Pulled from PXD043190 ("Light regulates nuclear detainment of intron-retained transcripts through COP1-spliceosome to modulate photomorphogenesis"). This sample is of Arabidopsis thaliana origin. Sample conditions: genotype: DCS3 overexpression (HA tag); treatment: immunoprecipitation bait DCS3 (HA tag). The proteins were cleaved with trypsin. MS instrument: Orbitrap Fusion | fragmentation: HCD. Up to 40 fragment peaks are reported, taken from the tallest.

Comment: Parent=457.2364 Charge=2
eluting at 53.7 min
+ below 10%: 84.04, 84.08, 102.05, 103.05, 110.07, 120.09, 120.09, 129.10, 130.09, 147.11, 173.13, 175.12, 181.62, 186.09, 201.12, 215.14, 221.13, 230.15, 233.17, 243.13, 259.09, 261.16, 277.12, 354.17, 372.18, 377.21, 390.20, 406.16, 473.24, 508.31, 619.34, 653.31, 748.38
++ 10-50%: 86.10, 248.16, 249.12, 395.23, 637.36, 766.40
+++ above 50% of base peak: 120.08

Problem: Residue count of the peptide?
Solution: 7 residues long.

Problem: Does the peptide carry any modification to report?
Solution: Nope.

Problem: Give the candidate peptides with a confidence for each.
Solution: FEEIFTK
Chance of being right: 99%

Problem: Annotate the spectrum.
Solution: 147.11 y1, 248.16 y2, 395.23 y3, 508.31 y4, 637.36 y5, 766.40 y6, 277.12 b2, 406.16 b3, 129.10 y1-H2O, 130.09 y1-NH3, 230.15 y2-H2O, 619.34 y5-H2O, 748.38 y6-H2O, 249.12 a2, 215.14 internal EI-CO, 233.17 internal IF-CO, 243.13 internal EI, 259.09 internal EE, 261.16 internal IF, 390.20 internal EIF, 84.04 immonium E-H2O, 84.08 immonium K-NH3, 86.10 immonium L/I, 102.05 immonium E, 120.08 immonium F

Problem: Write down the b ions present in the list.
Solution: b2 and b3.

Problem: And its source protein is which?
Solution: Probable peroxygenase 4 (PXG4, Q9CAB7), residues 108 to 114 (shared; other genes: 2).

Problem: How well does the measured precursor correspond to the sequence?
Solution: That is an error of -1.1 ppm, since the calculated m/z is 457.2369.